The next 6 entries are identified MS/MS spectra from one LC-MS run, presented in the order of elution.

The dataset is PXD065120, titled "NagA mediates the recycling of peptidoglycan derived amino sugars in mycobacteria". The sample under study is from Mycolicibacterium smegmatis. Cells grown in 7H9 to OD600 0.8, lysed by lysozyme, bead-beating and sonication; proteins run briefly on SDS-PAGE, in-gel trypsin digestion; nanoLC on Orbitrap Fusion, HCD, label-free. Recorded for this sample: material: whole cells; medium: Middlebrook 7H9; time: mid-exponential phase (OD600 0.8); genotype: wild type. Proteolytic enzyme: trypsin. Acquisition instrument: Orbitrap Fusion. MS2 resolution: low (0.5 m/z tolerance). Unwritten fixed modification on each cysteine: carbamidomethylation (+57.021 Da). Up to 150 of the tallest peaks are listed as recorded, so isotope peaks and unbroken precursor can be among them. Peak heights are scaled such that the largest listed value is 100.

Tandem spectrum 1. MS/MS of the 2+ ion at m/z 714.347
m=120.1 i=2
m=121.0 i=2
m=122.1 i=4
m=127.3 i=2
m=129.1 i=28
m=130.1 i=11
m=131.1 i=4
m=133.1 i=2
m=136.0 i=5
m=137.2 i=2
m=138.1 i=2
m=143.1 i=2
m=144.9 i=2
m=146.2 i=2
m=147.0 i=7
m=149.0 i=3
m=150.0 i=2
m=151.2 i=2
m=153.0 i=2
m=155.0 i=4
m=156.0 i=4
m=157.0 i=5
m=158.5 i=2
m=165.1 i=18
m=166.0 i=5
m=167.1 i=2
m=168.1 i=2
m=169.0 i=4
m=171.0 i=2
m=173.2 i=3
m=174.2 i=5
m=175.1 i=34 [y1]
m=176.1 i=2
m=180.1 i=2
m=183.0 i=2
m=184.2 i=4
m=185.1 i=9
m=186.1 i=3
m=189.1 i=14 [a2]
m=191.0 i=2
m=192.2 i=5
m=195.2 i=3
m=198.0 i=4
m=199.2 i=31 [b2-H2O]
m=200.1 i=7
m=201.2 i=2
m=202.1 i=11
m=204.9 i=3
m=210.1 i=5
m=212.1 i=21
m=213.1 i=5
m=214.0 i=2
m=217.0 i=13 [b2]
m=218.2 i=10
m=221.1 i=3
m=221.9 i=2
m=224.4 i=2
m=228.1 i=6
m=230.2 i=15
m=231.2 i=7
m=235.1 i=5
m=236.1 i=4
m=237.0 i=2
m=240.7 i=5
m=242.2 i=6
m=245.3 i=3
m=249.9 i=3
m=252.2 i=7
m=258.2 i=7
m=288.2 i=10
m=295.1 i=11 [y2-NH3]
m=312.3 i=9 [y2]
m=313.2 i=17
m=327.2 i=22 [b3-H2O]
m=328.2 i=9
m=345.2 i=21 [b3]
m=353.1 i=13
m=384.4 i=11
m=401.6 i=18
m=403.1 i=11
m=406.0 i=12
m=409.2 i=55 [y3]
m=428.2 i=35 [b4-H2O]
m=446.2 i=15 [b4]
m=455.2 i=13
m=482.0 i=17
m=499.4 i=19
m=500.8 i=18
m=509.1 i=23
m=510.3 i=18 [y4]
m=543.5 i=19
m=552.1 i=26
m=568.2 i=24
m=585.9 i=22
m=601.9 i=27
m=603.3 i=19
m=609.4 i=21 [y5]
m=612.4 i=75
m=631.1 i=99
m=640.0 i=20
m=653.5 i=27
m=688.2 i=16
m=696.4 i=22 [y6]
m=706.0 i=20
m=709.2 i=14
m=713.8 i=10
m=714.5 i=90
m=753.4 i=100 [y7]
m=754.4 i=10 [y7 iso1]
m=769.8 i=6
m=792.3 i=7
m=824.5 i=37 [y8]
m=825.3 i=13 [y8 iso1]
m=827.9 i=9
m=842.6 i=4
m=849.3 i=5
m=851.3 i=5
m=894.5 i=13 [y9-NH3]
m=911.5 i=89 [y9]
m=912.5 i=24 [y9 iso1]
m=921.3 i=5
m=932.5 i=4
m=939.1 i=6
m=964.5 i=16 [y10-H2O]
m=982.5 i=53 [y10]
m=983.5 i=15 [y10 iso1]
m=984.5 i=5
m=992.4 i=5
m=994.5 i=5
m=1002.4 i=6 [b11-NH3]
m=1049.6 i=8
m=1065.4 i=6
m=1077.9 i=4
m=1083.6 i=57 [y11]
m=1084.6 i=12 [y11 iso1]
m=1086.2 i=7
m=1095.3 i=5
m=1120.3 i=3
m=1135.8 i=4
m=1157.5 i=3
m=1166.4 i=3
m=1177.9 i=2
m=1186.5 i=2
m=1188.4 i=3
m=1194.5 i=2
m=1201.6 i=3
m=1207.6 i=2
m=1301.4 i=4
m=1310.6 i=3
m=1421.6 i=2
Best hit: DTQTASAGSVTPHR, firm, 99%
Chemical formula: C57H94N20O23 | Order not shown by the fragments: D1-T2

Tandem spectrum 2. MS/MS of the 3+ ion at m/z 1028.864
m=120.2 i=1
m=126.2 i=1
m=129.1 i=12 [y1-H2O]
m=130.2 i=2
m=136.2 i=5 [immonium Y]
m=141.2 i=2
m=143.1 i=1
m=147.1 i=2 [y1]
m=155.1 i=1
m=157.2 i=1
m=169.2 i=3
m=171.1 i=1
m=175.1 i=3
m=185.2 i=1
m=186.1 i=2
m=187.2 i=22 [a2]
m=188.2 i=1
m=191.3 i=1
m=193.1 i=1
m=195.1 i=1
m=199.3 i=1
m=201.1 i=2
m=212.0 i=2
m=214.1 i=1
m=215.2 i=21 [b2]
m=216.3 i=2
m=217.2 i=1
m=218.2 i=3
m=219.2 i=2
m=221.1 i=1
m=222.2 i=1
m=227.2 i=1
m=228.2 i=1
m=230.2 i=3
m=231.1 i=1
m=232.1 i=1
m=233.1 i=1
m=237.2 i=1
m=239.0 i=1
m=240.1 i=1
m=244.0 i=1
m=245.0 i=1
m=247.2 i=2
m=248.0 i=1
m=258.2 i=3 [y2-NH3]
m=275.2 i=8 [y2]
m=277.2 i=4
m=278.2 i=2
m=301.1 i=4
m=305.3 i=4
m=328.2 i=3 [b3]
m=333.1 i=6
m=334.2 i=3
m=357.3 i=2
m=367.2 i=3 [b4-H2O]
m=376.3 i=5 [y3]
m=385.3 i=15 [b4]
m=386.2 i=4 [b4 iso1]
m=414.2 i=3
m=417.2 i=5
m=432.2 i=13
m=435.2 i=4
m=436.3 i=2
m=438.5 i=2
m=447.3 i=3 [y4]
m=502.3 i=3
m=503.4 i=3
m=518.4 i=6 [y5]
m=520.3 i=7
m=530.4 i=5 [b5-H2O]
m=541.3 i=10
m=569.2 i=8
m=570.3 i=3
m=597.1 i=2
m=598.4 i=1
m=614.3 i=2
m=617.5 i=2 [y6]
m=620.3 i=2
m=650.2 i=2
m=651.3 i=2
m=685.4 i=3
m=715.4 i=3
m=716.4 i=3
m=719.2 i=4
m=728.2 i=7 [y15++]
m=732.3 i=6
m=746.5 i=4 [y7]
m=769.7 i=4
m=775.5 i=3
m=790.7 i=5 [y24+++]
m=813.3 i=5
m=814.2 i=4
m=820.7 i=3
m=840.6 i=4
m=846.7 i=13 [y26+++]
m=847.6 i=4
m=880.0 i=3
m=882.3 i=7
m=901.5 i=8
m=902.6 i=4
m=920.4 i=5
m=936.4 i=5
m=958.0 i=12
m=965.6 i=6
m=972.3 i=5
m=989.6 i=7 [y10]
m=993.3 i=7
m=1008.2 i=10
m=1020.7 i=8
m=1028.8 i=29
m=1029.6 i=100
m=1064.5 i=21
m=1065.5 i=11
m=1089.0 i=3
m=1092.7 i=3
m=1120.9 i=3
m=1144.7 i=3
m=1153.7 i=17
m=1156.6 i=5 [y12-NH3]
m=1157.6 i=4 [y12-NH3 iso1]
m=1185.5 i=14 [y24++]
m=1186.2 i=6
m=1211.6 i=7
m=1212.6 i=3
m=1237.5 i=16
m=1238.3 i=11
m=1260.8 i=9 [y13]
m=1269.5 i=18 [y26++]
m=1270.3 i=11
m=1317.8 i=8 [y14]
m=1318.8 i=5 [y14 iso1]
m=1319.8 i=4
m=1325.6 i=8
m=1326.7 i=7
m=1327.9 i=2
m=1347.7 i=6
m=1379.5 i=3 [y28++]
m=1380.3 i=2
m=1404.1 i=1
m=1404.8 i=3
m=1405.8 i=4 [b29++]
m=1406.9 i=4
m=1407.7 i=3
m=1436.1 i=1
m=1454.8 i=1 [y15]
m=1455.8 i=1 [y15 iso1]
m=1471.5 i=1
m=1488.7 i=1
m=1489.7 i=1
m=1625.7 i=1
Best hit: TIIGYPAPNKM[Oxidation]NTGGVHGSALGADEVAATKK, firm, 99%
Chemical formula: C133H218N38O44S | Order not shown by the fragments: T1-I2, P6-A7, P8-V16, S19-L21, G22-D24

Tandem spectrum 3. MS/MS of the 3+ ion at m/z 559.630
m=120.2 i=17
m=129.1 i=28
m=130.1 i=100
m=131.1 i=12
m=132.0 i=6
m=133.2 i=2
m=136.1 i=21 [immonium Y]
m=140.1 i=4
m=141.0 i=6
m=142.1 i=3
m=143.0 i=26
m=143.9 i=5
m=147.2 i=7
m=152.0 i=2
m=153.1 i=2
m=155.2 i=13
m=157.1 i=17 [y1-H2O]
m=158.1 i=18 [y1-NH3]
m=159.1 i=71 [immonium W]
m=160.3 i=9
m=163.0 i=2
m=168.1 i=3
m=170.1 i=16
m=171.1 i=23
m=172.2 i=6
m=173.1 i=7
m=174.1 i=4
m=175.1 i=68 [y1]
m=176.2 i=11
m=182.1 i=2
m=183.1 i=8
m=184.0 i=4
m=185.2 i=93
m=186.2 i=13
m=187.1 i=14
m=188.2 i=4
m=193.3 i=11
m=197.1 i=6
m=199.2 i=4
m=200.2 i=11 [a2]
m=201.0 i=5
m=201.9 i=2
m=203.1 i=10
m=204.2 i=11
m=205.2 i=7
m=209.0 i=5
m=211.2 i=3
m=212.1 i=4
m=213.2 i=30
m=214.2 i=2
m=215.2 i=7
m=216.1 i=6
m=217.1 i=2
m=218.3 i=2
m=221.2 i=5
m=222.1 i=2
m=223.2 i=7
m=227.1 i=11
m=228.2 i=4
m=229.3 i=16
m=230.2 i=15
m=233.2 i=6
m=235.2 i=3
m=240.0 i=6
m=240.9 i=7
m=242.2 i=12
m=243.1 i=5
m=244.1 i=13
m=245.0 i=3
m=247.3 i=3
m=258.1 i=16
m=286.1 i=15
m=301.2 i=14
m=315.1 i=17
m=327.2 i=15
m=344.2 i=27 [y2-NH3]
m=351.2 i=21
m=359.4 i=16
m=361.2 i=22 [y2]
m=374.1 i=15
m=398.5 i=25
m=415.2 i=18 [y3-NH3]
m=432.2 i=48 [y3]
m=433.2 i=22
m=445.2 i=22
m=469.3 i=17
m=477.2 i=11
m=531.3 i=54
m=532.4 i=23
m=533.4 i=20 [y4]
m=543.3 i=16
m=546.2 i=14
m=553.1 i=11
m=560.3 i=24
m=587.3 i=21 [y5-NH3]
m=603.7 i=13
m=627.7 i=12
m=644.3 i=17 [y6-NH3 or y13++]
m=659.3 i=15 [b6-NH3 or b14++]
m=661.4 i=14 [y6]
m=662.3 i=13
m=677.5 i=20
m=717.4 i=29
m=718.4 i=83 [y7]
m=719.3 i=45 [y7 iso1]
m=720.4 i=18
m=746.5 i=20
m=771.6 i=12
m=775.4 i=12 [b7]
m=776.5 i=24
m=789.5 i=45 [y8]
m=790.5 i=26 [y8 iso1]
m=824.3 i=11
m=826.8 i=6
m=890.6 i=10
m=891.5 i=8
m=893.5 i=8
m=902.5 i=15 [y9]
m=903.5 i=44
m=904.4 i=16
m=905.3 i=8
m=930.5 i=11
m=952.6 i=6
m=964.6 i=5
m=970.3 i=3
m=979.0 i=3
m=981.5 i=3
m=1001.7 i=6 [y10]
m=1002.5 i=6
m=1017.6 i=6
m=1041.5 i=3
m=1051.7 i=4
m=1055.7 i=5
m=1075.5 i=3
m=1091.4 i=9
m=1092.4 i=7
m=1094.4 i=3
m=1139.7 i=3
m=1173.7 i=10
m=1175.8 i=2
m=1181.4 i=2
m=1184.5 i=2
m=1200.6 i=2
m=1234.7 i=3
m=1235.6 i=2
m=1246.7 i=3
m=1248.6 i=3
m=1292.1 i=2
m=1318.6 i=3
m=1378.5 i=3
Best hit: LNYDAVVLAGGATAWR, firm, 99%
Chemical formula: C76H117N21O22 | Order not shown by the fragments: L1-V6, G11-A12

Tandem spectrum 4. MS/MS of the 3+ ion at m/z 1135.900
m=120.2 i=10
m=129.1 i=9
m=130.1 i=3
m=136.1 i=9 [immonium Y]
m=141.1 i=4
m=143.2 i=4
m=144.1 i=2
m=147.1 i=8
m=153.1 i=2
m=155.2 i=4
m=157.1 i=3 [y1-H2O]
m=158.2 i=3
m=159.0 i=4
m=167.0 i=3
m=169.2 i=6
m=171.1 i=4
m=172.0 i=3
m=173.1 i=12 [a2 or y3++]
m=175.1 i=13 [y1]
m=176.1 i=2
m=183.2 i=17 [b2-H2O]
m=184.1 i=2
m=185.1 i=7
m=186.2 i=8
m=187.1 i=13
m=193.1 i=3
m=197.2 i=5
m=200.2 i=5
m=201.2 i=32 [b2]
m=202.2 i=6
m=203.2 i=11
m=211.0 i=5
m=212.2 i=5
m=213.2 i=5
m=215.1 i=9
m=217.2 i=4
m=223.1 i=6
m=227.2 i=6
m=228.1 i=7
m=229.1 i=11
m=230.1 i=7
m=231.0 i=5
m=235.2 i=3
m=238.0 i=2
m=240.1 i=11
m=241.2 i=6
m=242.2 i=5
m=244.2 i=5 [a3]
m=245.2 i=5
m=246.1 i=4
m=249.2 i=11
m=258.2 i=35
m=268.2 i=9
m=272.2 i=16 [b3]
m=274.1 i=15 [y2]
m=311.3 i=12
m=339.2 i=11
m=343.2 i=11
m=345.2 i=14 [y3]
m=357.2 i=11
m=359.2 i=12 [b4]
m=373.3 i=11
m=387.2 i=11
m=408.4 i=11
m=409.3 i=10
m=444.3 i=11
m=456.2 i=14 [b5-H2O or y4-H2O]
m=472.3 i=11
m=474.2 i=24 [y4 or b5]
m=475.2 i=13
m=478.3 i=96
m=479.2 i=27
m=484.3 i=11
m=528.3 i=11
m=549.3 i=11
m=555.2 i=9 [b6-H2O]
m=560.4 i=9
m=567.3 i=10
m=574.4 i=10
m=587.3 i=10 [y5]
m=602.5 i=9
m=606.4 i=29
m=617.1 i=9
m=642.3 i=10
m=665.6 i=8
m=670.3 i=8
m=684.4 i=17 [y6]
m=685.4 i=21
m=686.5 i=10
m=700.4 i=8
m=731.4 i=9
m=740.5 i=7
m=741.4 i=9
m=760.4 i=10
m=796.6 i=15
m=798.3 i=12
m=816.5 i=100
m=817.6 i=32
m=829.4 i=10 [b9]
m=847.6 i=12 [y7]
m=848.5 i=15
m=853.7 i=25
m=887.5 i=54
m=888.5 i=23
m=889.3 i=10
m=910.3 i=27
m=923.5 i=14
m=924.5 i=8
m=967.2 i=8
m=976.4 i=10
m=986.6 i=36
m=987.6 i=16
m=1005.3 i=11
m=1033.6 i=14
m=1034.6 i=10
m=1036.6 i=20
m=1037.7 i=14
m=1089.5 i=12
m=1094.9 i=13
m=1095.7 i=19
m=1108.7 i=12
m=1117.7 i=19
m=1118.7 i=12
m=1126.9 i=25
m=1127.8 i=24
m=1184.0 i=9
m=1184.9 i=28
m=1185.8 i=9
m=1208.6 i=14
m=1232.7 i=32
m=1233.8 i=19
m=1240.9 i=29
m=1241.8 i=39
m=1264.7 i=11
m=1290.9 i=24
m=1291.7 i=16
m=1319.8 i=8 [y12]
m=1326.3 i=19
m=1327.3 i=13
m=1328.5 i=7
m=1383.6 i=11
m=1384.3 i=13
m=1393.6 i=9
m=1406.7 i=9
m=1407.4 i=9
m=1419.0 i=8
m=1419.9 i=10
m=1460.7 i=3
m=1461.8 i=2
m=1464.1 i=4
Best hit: AEASDVANAVLDGADAVMLSGETSVGKYPLEAVR, good, 90%
Chemical formula: C145H237N39O53S | Order not shown by the fragments: A1-E2, D5-A9, V10-E22, T23-K27, L30-E31

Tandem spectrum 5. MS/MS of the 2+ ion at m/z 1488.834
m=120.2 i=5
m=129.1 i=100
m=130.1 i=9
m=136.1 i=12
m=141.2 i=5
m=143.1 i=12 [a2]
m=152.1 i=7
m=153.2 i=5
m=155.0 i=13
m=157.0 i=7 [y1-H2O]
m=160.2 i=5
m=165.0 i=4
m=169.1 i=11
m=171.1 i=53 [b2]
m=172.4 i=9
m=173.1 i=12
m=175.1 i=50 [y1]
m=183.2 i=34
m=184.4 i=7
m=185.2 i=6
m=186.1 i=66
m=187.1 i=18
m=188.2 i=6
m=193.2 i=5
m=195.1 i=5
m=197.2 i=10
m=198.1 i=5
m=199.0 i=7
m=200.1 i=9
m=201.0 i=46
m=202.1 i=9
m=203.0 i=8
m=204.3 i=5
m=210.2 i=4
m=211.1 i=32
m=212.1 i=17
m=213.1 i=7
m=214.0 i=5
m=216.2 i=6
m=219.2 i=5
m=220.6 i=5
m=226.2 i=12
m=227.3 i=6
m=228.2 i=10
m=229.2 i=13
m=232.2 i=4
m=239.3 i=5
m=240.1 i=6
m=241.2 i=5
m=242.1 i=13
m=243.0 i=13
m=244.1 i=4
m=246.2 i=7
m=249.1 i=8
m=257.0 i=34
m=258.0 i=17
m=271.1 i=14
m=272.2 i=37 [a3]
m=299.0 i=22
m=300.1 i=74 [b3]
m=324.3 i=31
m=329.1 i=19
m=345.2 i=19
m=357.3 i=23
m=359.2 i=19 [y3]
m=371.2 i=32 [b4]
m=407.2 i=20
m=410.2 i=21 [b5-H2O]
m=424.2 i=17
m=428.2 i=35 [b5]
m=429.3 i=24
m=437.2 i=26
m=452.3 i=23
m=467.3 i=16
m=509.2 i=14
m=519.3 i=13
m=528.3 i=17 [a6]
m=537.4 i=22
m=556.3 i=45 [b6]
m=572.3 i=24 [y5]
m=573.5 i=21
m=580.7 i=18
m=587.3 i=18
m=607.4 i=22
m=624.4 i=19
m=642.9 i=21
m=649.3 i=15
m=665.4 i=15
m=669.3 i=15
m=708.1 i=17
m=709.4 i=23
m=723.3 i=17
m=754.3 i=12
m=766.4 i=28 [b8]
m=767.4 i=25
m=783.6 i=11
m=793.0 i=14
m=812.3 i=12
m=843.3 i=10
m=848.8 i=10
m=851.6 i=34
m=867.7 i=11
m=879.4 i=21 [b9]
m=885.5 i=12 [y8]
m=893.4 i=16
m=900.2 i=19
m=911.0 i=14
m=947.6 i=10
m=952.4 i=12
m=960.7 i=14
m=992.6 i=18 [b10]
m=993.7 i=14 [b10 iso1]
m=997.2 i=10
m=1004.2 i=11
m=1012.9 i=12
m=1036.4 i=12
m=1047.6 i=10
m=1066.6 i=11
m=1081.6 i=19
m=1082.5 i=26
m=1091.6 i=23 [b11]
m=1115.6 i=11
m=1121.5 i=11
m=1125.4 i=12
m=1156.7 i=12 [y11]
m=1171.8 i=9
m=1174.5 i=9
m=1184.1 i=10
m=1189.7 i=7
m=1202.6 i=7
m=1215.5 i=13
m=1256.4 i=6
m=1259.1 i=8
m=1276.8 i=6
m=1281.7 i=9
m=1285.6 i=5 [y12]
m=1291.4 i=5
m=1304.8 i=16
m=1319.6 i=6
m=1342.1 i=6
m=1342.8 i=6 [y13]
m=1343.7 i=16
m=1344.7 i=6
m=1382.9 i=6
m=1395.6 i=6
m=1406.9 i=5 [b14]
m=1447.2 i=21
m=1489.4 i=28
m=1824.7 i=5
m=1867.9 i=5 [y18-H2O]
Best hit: VAEAGKPLLIVAEDVEGEALSTLVVNAIR, firm, 99%
Chemical formula: C132H226N34O43 | Order not shown by the fragments: V1-A2, P7-L8, A12-D14, V15-E16, A19-S21, T22-V24, V25-N26, A27-I28

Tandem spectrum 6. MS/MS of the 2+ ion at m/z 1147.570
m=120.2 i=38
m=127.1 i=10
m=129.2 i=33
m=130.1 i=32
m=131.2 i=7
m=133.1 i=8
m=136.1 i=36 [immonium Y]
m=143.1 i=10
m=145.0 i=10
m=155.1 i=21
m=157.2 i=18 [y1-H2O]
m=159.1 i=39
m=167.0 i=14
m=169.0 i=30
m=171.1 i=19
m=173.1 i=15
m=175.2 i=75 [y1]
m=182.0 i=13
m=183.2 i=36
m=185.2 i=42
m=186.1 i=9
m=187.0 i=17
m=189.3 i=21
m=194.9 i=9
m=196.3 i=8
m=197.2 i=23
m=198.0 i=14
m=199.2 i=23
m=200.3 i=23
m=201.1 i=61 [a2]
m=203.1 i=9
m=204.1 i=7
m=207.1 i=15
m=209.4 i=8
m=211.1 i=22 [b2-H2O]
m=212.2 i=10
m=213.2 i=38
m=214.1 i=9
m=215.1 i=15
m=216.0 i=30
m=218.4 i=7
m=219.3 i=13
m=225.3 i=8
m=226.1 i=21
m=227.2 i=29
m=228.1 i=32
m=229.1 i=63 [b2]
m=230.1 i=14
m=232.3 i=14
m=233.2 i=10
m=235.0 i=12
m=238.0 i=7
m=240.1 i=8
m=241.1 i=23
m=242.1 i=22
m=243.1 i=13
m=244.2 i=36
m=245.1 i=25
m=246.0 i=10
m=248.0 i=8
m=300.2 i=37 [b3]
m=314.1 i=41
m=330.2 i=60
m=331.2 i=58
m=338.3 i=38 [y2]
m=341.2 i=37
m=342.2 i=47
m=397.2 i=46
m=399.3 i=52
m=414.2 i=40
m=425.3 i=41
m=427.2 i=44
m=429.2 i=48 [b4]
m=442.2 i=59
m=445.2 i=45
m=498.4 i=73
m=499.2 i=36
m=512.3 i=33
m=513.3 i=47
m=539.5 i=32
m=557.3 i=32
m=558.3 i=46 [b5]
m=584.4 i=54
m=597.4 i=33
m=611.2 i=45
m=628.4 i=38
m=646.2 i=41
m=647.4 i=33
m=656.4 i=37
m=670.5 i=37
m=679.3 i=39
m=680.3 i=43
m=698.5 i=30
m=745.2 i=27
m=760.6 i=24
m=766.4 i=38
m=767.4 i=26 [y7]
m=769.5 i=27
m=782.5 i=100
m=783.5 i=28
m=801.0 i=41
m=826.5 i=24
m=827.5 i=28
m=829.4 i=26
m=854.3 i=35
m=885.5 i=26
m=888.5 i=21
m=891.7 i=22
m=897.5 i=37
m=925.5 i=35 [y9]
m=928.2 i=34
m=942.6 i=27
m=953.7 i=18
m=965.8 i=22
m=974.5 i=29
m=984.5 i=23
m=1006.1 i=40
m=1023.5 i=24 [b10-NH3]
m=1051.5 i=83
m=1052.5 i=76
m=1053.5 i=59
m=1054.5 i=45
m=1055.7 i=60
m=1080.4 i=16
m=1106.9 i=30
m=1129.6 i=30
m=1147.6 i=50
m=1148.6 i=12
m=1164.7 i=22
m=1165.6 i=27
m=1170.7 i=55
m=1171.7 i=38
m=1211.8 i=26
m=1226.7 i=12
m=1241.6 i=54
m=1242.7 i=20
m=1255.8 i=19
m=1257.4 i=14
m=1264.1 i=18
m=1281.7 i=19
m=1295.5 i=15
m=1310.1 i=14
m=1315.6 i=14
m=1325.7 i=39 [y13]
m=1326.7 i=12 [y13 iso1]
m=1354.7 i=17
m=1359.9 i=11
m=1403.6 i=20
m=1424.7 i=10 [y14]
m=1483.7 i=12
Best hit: DLAEELAQVATVESAGAAMVYR, good, 90%
Chemical formula: C98H160N26O35S | Order not shown by the fragments: D1-L2, L6-Q8, A10-E13, S14-A15, G16-V20